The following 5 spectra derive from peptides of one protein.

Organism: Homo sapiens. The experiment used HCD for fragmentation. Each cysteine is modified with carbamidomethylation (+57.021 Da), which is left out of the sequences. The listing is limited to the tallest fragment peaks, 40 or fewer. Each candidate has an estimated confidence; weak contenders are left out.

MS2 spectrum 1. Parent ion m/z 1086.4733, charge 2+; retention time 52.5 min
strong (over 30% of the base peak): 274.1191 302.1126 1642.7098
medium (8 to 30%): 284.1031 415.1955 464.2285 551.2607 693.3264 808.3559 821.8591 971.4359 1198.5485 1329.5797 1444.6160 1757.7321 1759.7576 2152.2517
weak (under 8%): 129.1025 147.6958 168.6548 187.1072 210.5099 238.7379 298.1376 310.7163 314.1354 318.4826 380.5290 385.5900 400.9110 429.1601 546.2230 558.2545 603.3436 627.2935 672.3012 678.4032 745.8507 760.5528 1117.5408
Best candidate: DWIDPTDMLNYDAASGTMR
Certainty: 0.99
Peak labels: 274.1191: a2, 284.1031: b2-H2O, 302.1126: b2, 314.1354: internal DPT, 415.1955: b3, 429.1601: internal DPTD, 464.2285: y4, 551.2607: y5, 558.2545: internal PTDML, 672.3012: internal PTDMLN, 693.3264: y7, 808.3559: y8, 821.8591: y15 2+, 971.4359: y9, 1198.5485: y11, 1329.5797: y12, 1444.6160: y13, 1642.7098: y15, 1757.7321: y16

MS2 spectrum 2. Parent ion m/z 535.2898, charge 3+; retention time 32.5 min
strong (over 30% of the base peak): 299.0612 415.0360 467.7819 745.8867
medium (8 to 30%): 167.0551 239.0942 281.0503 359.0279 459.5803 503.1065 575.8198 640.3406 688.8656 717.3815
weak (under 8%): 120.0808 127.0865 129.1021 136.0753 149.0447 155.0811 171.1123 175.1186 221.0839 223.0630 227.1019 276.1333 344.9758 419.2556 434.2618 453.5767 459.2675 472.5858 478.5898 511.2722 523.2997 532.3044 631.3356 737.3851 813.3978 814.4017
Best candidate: IGGPESEPPQALRPR
Certainty: 0.99
Peak labels: 171.1123: b2, 175.1186: y1, 419.2556: y7 2+, 459.2675: y8-NH3 2+, 459.5803: y12 3+, 467.7819: y8 2+, 478.5898: y13 3+, 523.2997: y9-H2O 2+, 532.3044: y9 2+, 575.8198: y10 2+, 631.3356: y11-H2O 2+, 640.3406: y11 2+, 688.8656: y12 2+, 717.3815: y13 2+, 745.8867: y14 2+

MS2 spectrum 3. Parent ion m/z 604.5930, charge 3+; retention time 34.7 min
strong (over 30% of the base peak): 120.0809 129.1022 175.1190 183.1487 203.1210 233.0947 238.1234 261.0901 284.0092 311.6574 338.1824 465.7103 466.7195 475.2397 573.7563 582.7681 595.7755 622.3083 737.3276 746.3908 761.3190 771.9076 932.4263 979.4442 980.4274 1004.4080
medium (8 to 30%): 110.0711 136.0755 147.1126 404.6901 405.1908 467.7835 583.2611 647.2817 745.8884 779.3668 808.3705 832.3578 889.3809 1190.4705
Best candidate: DYRPDGGAGDADFHYR
Certainty: 0.99
Peak labels: 110.0711: Imm-H, 120.0809: Imm-F, 136.0755: Imm-Y, 175.1190: y1, 238.1234: y3 2+, 261.0901: b2-H2O, 311.6574: y4 2+, 338.1824: y2, 404.6901: y6 2+, 475.2397: y3, 583.2611: y11 2+, 622.3083: y4, 647.2817: b5, 737.3276: y5, 761.3190: b7, 808.3705: y6, 832.3578: b8, 889.3809: b9, 980.4274: y8, 1004.4080: b10, 1190.4705: b12

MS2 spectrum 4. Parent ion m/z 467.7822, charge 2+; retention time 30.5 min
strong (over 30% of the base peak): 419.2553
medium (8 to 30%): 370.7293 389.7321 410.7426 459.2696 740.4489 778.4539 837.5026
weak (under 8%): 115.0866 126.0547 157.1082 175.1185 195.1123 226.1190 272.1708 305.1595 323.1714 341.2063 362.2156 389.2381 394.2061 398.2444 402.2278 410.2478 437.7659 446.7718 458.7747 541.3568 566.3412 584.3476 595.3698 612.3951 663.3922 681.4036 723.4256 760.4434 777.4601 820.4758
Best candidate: PPQALRPR
Certainty: 0.99
Peak labels: 157.1082: y1-H2O, 175.1185: y1, 195.1123: b2, 226.1190: internal PQ, 272.1708: y2, 305.1595: b3-H2O, 323.1714: b3, 362.2156: y6-NH3 2+, 370.7293: y6 2+, 394.2061: b4, 410.7426: y7-NH3 2+, 419.2553: y7 2+, 458.7747: precursor-H2O 2+, 459.2696: precursor-NH3 2+, 541.3568: y4, 566.3412: internal PQALR, 595.3698: y5-NH3, 612.3951: y5, 663.3922: b6, 723.4256: y6-NH3, 740.4489: y6, 760.4434: b7, 820.4758: y7-NH3, 837.5026: y7

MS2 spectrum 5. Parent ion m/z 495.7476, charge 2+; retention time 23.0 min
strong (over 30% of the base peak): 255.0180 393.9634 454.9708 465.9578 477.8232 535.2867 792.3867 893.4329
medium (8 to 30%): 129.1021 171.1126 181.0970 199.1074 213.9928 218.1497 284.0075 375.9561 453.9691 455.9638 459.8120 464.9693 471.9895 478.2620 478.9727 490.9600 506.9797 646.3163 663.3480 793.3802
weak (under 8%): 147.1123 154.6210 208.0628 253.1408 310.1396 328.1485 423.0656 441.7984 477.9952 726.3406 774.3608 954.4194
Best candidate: PTEQGPYAK
Certainty: 0.99
Peak labels: 129.1021: y1-H2O, 147.1123: y1, 171.1126: a2, 181.0970: b2-H2O, 199.1074: b2, 218.1497: y2, 310.1396: b3-H2O, 328.1485: b3, 478.2620: y4, 535.2867: y5, 646.3163: y6-NH3, 663.3480: y6, 792.3867: y7, 893.4329: y8

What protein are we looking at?
Chloride channel CLIC-like protein 1 (CLCC1, Q96S66).

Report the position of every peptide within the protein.
DWIDPTDMLNYDAASGTMR (22-40), IGGPESEPPQALRPR (363-377), PPQALRPR (370-377), DYRPDGGAGDADFHYR (386-401), PTEQGPYAK (406-414).

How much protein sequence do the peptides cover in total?
59/551 residues (11%).